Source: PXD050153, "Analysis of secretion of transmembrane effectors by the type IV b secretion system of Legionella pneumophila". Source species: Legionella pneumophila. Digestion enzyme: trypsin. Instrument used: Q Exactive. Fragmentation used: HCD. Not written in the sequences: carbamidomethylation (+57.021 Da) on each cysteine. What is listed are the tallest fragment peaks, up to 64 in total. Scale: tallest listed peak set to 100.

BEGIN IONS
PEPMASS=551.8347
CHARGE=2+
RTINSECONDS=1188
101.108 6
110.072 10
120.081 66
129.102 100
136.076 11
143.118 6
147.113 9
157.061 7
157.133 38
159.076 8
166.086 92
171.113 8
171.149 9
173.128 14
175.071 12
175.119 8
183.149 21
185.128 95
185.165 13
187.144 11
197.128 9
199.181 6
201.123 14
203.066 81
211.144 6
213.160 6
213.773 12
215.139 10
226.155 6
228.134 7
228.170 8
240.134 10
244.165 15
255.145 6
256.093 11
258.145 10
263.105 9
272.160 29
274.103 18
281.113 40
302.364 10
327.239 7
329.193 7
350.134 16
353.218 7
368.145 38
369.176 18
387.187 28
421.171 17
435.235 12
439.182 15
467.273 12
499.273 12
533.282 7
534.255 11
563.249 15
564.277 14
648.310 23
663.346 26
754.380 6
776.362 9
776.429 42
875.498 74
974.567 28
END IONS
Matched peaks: 875.498 y7; 776.429 y6; 974.567 y8; 663.346 y5; 564.277 y4; 435.235 y3; 136.076 imm(Y); 175.119 y1; 228.170 b2; 327.239 b3; 255.145 y2-17; 101.108 a1; 211.144 b2-17
ID: KVVLVEYPR
Est. probability: 0.99
Alternative assignments: n/a
Mods: none
Chemical formula: C52H87N13O13
Precursor error: +0.2 ppm
Intensity explained: 19%
Bond coverage: 7 of 8